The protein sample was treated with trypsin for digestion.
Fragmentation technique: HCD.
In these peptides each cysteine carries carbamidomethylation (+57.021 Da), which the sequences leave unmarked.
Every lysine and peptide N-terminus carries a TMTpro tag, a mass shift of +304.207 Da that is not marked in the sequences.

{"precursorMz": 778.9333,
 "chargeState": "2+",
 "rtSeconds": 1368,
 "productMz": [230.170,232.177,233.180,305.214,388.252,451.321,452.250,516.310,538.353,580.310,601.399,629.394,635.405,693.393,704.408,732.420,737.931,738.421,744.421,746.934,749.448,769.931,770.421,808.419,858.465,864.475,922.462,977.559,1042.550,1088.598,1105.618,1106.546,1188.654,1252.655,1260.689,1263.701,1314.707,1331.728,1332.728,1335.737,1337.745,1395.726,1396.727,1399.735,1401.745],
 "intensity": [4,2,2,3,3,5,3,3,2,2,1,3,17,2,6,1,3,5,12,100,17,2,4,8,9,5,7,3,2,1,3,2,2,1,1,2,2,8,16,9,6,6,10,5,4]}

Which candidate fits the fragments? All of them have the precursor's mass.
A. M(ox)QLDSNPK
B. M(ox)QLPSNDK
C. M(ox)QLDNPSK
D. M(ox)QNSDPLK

C
Counting the matched b and y ions gives 10 for A, 8 for B, 13 for C and 6 for D.

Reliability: confident, 99%
Fragment ions: 451.321 y(1) | 538.353 y(2) | 635.405 y(3) | 749.448 y(4) | 864.475 y(5) | 977.559 y(6) | 1105.618 y(7) | 452.250 b(1) | 580.310 b(2) | 693.393 b(3) | 808.419 b(4) | 922.462 b(5) | 1106.546 b(7) | 732.420 y(4)-NH3 | 1088.598 y(7)-NH3 | 516.310 b(2)-CH4SO | 629.394 b(3)-CH4SO | 744.421 b(4)-CH4SO | 858.465 b(5)-CH4SO | 1042.550 b(7)-CH4SO | 746.934 precursor-CH4SO++ | 769.931 precursor-H2O++ | 770.421 precursor-NH3++ | 305.214 intact tag